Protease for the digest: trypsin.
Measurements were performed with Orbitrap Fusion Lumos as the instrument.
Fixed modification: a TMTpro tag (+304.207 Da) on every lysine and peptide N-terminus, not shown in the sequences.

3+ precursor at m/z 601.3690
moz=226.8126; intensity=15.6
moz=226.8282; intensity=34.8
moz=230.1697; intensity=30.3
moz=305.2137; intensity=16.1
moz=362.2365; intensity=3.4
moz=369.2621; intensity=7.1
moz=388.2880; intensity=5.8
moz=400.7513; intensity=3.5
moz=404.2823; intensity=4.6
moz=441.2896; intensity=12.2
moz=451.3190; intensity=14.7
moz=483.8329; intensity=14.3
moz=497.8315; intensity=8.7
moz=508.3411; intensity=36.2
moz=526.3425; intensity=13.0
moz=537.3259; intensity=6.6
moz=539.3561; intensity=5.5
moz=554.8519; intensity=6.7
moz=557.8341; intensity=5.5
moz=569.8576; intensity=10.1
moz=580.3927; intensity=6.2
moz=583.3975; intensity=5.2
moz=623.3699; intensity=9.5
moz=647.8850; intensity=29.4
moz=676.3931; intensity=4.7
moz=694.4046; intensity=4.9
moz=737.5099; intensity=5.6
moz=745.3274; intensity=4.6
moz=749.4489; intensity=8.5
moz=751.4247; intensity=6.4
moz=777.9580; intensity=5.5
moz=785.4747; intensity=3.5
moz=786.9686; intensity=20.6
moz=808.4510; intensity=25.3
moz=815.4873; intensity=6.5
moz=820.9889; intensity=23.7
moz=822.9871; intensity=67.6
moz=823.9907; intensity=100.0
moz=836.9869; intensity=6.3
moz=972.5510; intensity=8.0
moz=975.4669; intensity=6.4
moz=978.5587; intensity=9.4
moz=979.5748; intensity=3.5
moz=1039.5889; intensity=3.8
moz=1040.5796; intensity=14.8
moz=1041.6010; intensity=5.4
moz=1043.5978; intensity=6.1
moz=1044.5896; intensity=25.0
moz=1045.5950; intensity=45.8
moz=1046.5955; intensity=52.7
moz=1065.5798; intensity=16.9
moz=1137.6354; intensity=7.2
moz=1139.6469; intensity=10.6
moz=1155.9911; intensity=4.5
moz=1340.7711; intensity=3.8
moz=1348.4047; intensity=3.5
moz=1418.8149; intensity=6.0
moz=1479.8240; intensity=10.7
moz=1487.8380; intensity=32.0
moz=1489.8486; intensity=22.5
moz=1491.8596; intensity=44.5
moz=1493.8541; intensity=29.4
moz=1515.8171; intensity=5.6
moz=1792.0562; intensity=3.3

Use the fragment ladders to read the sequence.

Precursor: m/z 601.3690; charge: 3+; neutral mass: 1801.085 Da.

Start at 19.018 (water plus a proton) and follow the y series from the C-terminus:
y1 451.3190: +432.3012 = K(+304.21)
y2 508.3411: +57.0221 = G
y3 623.3699: +115.0288 = D
y4 694.4046: +71.0347 = A
y5 751.4247: +57.0201 = G
y6 808.4510: +57.0263 = G
y8 978.5587: +170.1077 = a gap, perhaps A + V, or G + L/I
y9 1065.5798: +87.0211 = S
Last y ion to whole peptide (MH+): 736.51 = K(+304.21) with the terminal +304.21

The steps fix KS<gap 170.1077>GGADGK, where a mass stands for residues that they leave open.

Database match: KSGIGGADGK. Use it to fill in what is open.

Gap 170.1077 -> GI (170.106)
Whole peptide: calculated 1801.088 Da, measured 1801.085.

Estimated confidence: 0.99
Matched peaks:
451.3190	y1 +K
508.3411	y2 +G
623.3699	y3 +D
694.4046	y4 +A
751.4247	y5 +G
808.4510	y6 +G
978.5587	y8 +GI
1065.5798	y9 +S
737.5099	b1 +K
369.2621	b1++
441.2896	b3++ +SG
497.8315	b4++ +I
526.3425	b5++ +G
554.8519	b6++ +G
647.8850	b8++ +AD
676.3931	b9++ +G
305.2137	tag ion